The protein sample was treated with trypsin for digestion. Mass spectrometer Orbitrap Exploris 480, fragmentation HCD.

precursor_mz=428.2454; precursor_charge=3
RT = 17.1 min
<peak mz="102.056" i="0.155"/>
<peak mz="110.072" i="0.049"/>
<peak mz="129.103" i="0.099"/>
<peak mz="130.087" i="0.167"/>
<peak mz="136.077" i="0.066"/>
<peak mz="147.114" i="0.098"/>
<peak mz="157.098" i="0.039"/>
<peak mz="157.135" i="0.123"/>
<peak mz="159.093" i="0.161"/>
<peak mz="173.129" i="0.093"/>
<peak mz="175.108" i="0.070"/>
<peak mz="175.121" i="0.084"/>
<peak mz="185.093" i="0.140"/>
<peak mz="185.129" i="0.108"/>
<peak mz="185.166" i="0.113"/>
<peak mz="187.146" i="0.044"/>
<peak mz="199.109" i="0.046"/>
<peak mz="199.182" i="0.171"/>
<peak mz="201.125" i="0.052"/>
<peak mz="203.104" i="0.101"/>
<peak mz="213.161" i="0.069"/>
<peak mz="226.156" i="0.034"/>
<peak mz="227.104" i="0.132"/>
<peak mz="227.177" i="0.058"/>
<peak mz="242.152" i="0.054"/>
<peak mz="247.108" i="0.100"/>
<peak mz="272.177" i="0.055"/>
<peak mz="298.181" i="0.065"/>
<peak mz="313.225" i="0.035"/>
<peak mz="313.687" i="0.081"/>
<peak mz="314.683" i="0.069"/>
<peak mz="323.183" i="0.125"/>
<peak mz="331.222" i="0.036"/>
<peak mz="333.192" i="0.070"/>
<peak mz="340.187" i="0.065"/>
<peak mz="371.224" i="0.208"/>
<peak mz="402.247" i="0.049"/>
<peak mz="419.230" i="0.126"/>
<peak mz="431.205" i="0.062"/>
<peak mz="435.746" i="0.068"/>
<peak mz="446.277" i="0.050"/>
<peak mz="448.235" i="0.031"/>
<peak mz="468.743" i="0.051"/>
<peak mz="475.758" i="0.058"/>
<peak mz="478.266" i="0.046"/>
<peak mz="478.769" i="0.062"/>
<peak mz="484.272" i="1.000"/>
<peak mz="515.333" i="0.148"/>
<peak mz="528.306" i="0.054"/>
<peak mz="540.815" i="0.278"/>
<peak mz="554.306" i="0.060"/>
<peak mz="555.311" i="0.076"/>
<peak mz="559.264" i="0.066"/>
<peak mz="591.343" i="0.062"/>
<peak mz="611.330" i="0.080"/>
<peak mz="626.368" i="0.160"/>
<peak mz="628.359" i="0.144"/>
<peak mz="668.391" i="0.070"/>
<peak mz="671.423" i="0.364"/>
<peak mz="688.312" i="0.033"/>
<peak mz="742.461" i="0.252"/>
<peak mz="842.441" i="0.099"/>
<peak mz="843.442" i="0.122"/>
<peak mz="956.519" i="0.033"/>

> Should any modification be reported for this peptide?
Negative.

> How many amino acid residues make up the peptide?
Length: 11 residues.

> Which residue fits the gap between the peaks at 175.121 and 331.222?
The spacing comes out at 156.101. That corresponds to arginine (R), residue mass 156.101.

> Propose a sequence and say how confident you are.
TTLPELPAERR
Assignment confidence: 0.99

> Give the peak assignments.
[(102.056, "imm(E)"), (175.108, "a2"), (175.121, "y1"), (185.093, "b2-H2O"), (203.104, "b2"), (298.181, "b3-H2O"), (314.683, "y5++"), (323.183, "y8+++"), (331.222, "y2"), (340.187, "internal LPE"), (371.224, "y6++"), (435.746, "y7++"), (475.758, "y8-NH3++"), (484.272, "y8++"), (540.815, "y9++"), (591.343, "y10++"), (611.330, "y5-NH3"), (628.359, "y5")]